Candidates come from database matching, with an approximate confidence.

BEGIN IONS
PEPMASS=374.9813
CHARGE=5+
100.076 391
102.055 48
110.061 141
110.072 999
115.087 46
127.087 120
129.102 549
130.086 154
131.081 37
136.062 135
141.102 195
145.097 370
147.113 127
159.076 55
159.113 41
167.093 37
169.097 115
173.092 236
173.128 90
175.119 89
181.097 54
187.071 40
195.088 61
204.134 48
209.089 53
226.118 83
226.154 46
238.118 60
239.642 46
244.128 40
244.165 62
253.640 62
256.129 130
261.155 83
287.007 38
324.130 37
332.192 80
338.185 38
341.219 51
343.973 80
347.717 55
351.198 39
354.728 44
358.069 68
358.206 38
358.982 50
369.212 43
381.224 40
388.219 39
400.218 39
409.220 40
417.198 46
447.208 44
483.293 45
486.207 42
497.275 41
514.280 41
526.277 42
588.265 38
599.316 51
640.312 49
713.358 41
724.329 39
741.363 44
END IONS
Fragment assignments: 102.055: immonium E, 110.072: immonium H, 129.102: y_1-H2O, 130.086: y_1-NH3, 131.081: y_2++, 145.097: a_2, 147.113: y_1, 173.092: b_2, 238.118: internal PAS-H2O, 244.128: y_2-NH3, 256.129: internal PAS, 261.155: y_2, 324.130: internal HGE, 332.192: y_3, 369.212: internal PASL, 409.220: internal ASLH, 526.277: y_5, 588.265: y_11-H2O++, 640.312: y_6, 724.329: y_7-NH3, 741.363: y_7
Ranked matches:
1) ATPASLHGEEHTNGHANK (prob. 0.90)
Elemental formula: C77H119N27O28
Mass error: -0.9 ppm
Share of listed intensity explained: 52%
Cleavages seen: 7 of 17
Observed mass: 1869.870 Da
Residues whose order the peaks leave open: A1-T2, P3-H11, G14-H15

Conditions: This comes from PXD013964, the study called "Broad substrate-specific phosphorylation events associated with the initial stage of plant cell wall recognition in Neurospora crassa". The analysed material came from Neurospora crassa. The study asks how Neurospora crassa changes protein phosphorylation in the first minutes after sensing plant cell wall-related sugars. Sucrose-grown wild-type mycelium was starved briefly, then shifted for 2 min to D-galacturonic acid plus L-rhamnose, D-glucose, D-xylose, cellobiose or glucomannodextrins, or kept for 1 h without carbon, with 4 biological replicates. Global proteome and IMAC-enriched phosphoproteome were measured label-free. Experimental condition: strain: FGSC 2489; genotype: wild type; medium: Vogel's salts, pre-grown on 2% sucrose; treatment: glucomannodextrins; dose: 2 mM; time: 2 minute. Proteins were proteolysed with trypsin. Spectra from Q Exactive.